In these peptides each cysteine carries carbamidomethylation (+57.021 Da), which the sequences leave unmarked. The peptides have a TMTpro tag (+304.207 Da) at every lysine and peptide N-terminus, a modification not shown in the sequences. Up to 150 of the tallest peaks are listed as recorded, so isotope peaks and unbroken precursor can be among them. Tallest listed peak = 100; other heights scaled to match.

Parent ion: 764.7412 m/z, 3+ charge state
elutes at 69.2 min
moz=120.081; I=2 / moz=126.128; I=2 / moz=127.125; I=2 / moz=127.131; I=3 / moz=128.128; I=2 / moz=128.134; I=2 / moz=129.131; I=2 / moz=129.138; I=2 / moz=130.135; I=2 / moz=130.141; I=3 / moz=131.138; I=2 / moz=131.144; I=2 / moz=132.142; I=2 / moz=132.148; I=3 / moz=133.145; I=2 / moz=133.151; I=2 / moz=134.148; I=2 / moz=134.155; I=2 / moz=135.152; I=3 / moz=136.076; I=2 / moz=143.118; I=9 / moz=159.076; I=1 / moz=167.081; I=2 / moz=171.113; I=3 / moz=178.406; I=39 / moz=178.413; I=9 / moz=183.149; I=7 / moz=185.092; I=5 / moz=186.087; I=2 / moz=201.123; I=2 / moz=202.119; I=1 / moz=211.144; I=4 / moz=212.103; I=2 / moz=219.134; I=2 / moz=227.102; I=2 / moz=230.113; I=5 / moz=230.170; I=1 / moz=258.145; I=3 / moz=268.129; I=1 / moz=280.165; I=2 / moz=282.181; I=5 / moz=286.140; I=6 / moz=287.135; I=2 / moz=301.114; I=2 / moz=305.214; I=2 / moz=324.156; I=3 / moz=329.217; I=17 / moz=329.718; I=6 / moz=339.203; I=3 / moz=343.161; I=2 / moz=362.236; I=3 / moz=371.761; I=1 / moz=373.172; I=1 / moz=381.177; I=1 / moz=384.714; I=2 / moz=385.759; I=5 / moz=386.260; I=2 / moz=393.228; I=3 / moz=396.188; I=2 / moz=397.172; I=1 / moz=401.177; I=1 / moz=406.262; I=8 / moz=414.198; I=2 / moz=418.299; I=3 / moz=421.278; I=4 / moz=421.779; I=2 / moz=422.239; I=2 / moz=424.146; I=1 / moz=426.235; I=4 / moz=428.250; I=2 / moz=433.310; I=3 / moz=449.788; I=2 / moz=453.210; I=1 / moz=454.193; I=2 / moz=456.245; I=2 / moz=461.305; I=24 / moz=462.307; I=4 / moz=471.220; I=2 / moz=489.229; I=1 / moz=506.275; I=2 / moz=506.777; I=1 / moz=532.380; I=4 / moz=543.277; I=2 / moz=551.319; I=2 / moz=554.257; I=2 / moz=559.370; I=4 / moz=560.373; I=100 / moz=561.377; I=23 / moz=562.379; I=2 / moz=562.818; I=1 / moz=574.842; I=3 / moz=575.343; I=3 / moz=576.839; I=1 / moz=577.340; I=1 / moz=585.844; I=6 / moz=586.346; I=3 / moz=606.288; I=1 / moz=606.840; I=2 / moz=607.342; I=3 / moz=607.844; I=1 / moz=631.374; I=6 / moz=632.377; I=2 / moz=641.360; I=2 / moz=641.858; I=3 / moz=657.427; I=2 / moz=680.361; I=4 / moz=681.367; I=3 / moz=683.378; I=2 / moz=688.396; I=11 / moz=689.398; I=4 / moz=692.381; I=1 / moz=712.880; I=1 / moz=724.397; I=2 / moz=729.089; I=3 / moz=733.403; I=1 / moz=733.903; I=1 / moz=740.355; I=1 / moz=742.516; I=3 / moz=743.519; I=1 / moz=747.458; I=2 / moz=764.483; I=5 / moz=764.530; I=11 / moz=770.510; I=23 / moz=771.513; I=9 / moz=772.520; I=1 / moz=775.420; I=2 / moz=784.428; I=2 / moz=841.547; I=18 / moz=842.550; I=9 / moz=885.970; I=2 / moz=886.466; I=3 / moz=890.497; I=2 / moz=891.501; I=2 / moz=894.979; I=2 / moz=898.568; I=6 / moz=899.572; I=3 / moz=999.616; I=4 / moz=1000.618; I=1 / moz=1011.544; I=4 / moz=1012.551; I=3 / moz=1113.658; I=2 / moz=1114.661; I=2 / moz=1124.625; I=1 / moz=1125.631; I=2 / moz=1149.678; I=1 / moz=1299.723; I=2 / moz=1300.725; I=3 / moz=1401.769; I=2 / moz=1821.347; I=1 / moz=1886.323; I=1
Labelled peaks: 126.128 reporter ion | 127.125 reporter ion | 127.131 reporter ion | 128.128 reporter ion | 128.134 reporter ion | 129.131 reporter ion | 129.138 reporter ion | 130.135 reporter ion | 130.141 reporter ion | 131.138 reporter ion | 131.144 reporter ion | 132.142 reporter ion | 132.148 reporter ion | 133.145 reporter ion | 133.151 reporter ion | 134.148 reporter ion | 134.155 reporter ion | 135.152 reporter ion | 143.118 internal-GL-28 | 159.076 internal-GT | 171.113 internal-GL | 183.149 internal-PL-28 | 186.087 internal-QG | 201.123 y2-18 | 202.119 internal-TQ-28 | 211.144 internal-PL | 212.103 internal-TQ-18 | 219.134 y2 | 230.113 internal-TQ | 258.145 y3-18 | 282.181 internal-PLA | 286.140 internal-GLD | 287.135 internal-TQG | 305.214 tag ion | 339.203 internal-PLAG | 343.161 internal-GLDG | 362.236 b1 | 373.172 y4-18 | 414.198 internal-QGLD | 433.310 a2 | 461.305 b2 | 462.307 b2 isotope | 532.380 a3 | 543.277 y6-18 | 560.373 b3 | 561.377 b3 isotope | 562.379 b3 2nd isotope | 657.427 b4 | 742.516 a5 | 743.519 a5 isotope | 770.510 b5 | 771.513 b5 isotope | 772.520 b5 2nd isotope | 841.547 b6 | 842.550 b6 isotope | 898.568 b7 | 899.572 b7 isotope | 999.616 b8 | 1000.618 b8 isotope
Ranked matches: {"GVVPLAGTDGETTTQGLDGLS": 0.90}
Modified residues: only the fixed ones; Molecular formula: C91[13C]7H163N23[15N]2O37; Monoisotopic mass: 2291.1817 Da; Error: +8.7 ppm; Backbone bonds with an ion: 9 of 20; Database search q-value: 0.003; From protein: Fructose-bisphosphate aldolase C (ALDOC, P09972); Protein positions: 112-132; Taxon: Homo sapiens; Observed mass: 2291.202 Da; Specificity: one end was not made by the enzyme; Residues the ladder does not order: D9-G19, L20-S21

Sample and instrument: Species of origin: Homo sapiens. Conditions of this sample: strain: HCT116; material: cell lysate; extract: soluble fraction after 48-58 °C heat gradient; multiplexed treatments: water control, O-acetyl-ADP-ribose, ADP-ribose, nicotinamide, NAD, AMP (1 mM each). Digested with trypsin. Fragmentation: HCD; instrument: Orbitrap Fusion Lumos.